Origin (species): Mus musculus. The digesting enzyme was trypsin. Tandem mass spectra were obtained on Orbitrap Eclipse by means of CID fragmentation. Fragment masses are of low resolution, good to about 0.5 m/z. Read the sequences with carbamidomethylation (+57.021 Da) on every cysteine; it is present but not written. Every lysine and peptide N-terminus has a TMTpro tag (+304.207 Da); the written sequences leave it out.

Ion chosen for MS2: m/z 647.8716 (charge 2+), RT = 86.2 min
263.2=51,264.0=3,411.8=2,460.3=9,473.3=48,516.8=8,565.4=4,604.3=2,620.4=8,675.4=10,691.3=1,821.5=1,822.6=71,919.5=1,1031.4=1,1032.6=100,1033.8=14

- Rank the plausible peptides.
  1. EVAAFPLPF 99%

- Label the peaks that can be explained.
  263.2 y2, 473.3 y4, 620.4 y5, 691.3 y6, 604.3 b3, 675.4 b4, 822.6 b5, 919.5 b6, 1032.6 b7

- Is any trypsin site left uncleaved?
  No site was missed.